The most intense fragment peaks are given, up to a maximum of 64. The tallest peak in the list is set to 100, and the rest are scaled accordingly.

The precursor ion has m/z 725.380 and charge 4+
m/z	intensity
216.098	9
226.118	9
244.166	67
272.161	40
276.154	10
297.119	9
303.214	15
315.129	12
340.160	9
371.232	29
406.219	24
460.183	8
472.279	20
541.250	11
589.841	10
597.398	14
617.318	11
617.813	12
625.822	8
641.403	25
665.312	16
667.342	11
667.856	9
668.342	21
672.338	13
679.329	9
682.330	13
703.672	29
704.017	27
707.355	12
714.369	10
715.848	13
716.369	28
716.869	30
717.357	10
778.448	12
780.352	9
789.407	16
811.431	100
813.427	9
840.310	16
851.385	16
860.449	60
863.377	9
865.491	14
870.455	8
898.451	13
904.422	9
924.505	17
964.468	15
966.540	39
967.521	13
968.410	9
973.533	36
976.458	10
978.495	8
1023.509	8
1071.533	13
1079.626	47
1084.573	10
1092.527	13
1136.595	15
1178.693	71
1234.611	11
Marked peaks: y2 = 276.15; y7^2+ = 406.22; y4 = 472.28; y6 = 714.37; y7 = 811.43; b8 = 870.46; y8 = 924.51; y18^2+ = 964.47; b10 = 1084.57
Hits:
* LKGQVSQETLSEEASSQATLPNQPVEK (confidence 0.90)
Modifications: none; From protein: Fanconi anemia group I protein (FANCI, Q9NVI1); Protein positions: 1106-1132; Residues whose order the peaks leave open: L1-E8, S11-T19, N22-Q23, P24-V25, E26-K27

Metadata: Sample species: Homo sapiens. For digestion, trypsin was used. Acquisition: HCD on Q Exactive HF.